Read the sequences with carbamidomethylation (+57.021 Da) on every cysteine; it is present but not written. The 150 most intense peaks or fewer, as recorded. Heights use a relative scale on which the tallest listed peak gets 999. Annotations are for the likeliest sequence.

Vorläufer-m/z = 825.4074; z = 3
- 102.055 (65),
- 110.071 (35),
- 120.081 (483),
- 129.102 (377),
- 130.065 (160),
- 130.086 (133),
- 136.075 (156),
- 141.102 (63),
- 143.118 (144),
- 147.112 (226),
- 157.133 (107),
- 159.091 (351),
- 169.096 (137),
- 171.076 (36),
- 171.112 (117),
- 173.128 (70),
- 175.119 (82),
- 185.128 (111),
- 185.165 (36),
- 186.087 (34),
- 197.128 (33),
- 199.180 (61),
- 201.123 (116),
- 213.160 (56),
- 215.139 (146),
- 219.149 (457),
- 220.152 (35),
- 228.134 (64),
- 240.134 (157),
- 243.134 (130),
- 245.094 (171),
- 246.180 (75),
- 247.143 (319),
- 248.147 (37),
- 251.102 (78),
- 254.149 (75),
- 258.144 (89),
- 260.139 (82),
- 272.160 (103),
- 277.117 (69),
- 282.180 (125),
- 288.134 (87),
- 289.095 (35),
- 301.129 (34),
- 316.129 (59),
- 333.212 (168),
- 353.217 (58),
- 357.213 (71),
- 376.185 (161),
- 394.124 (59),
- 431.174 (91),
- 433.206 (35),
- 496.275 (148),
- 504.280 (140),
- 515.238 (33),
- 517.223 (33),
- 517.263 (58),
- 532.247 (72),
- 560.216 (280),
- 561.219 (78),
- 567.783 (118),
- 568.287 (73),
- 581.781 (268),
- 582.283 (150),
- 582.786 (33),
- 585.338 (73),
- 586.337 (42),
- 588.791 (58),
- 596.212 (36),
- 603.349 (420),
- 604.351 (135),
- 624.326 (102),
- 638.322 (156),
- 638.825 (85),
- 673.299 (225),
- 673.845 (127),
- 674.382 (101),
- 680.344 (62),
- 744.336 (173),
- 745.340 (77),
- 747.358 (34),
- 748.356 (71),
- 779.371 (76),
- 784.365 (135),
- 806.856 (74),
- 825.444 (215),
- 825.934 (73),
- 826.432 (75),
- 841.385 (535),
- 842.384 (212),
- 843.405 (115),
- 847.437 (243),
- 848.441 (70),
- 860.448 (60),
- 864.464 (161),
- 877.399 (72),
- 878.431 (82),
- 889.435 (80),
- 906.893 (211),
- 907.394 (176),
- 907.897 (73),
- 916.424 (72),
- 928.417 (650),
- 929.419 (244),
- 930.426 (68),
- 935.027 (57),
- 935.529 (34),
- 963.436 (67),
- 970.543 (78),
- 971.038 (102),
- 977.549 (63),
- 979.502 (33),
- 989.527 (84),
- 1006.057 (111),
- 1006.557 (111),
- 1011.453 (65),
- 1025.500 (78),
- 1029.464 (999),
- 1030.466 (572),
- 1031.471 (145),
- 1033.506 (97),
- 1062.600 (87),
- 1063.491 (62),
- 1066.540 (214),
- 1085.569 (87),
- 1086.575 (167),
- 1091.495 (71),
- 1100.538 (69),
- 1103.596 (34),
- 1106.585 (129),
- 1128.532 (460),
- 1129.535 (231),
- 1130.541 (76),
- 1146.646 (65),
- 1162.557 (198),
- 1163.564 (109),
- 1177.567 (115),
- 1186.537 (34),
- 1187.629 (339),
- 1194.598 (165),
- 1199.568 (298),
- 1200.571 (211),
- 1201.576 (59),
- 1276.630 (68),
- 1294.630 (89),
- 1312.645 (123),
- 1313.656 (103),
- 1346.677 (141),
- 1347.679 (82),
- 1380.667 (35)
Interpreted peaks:
m/z 147.112: y1 +K
m/z 246.180: y2 +V
m/z 333.212: y3 +S
m/z 496.275: y4 +Y
m/z 784.365: y6 +CQ
m/z 841.385: y7 +G
m/z 928.417: y8 +S
m/z 1029.464: y9 +T
m/z 515.238: y9^2+
m/z 1128.532: y10 +V
m/z 1199.568: y11 +A
m/z 1312.645: y12 +L
m/z 247.143: b2 +VF
m/z 376.185: b3 +E
m/z 504.280: b4 +K
m/z 603.349: b5 +V
m/z 847.437: b7 +PM(ox)
m/z 1033.506: b8 +W
m/z 517.263: b8^2+
m/z 1162.557: b9 +E
m/z 581.781: b9^2+
m/z 638.322: b10^2+ +L
m/z 1346.677: b11 +A
m/z 673.845: b11^2+
m/z 129.102: y1-H2O
m/z 130.086: y1-NH3
m/z 1011.453: y9-H2O
m/z 585.338: b5-H2O
m/z 219.149: a2
m/z 143.118: internal AV-CO
m/z 157.133: internal LA-CO
m/z 171.112: internal AV
m/z 173.128: internal VT-CO
m/z 185.128: internal LA
m/z 197.128: internal VP
m/z 201.123: internal VT
m/z 215.139: internal EL-CO
m/z 240.134: internal EK-H2O
m/z 243.134: internal EL
m/z 245.094: internal PM(ox)
m/z 251.102: internal YS
m/z 254.149: internal AVT-H2O
m/z 258.144: internal EK
m/z 272.160: internal AVT
m/z 277.117: internal FE
m/z 288.134: internal WE-CO
m/z 289.095: internal CQ
m/z 316.129: internal WE
m/z 357.213: internal EKV
m/z 431.174: internal PM(ox)W
m/z 560.216: internal PM(ox)WE
m/z 673.299: internal PM(ox)WEL
m/z 744.336: internal PM(ox)WELA
m/z 102.055: immonium E
m/z 120.081: immonium F
m/z 136.075: immonium Y
m/z 159.091: immonium W
m/z 220.152: a2 13C
m/z 248.147: b2 13C
m/z 561.219: internal PM(ox)WE 13C
m/z 582.283: b9^2+ 13C
m/z 582.786: b9^2+ 13C2
m/z 586.337: b5-H2O 13C
m/z 604.351: b5 13C
m/z 638.825: b10^2+ 13C
m/z 745.340: internal PM(ox)WELA 13C
m/z 842.384: y7 13C
m/z 848.441: b7 13C
m/z 929.419: y8 13C
m/z 930.426: y8 13C2
m/z 1030.466: y9 13C
m/z 1031.471: y9 13C2
m/z 1129.535: y10 13C
m/z 1130.541: y10 13C2
m/z 1163.564: b9 13C
m/z 1200.571: y11 13C
m/z 1201.576: y11 13C2
m/z 1313.656: y12 13C
m/z 1347.679: b11 13C
Likeliest peptide: VFEKVPM(ox)WELAVTSGCQYSVK
Estimated confidence: 0.99
Not ruled out: -
PTMs: oxidation on M7
Formula: C112H172N26O33S2
Theoretical neutral mass: 2473.2022 Da
Error: -0.7 ppm
Cleavages seen: 17 of 20
Order taken from the database: V1-F2, P6-M7, C16-Q17

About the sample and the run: Sample conditions: organism: microbial mat metagenome (Epsilon- and Gammaproteobacteria); material: filamentous microbial biofilm; setting: shallow-water marine gas vent, about 3 m depth; extract: total protein, Laemmli buffer and urea, in-gel trypsin digest; method: label-free nanoLC-MS/MS, C18, Q Exactive HF, data-dependent acquisition. The peptides come from proteins digested with trypsin.